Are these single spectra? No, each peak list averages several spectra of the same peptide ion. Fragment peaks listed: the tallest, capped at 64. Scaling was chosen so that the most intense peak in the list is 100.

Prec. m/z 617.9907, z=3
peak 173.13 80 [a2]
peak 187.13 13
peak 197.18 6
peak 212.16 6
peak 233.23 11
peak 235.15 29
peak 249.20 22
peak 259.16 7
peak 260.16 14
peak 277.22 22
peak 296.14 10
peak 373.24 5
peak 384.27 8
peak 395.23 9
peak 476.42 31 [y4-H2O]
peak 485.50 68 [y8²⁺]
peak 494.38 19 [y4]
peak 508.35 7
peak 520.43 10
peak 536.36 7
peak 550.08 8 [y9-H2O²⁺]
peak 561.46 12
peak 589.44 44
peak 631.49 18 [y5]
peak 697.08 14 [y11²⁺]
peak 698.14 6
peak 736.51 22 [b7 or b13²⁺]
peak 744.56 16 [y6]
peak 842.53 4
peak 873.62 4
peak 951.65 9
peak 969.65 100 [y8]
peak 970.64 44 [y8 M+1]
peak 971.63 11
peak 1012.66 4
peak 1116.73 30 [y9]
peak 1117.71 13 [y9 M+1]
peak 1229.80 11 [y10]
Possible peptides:
- AEGAMYLFPQIHLPHK (confidence 90%)
Calculated monoisotopic mass: 1850.9502 Da | Share of listed intensity explained: 63% | Order taken from the database: A1-M5, P9-Q10, L13-K16

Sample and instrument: Sample species: Zea mays. Frag. method: HCD. Low-resolution MS/MS; allow 0.5 m/z on fragment masses.